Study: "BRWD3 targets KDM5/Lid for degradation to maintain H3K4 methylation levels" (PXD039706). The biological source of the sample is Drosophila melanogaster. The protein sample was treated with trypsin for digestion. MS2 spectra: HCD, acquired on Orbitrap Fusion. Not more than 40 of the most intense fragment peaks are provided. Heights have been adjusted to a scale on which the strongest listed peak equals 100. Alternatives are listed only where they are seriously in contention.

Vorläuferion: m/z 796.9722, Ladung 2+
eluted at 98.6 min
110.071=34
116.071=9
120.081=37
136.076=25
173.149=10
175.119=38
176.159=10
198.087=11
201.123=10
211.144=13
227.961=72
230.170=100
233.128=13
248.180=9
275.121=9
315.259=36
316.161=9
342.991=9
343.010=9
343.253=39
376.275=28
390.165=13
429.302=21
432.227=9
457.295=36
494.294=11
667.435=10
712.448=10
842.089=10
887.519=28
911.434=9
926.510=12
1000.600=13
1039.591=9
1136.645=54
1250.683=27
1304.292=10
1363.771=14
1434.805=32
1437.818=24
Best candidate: (+229.16)-LNPLYGLLFASR
Reliability: 99%
Other possibilities: none
PTMs: a TMT 6/10/11-plex tag on the N-terminus
Theoretical neutral mass: 1591.9289 Da
Bonds covered: 7 of 11
Organism: Drosophila melanogaster
Peaks accounted for: y1+ (175.119) | y8+ (926.510) | y9+ (1039.591) | y10+ (1136.645) | y11+ (1250.683) | b1+ (343.253) | b2+ (457.295) | b4+ (667.435) | b6+ (887.519) | b7+ (1000.600) | y3-NH3+ (316.161) | a1+ (315.259) | a2+ (429.302) | internal PL (211.144) | imm F (120.081) | imm Y (136.076) | tag ion (230.170)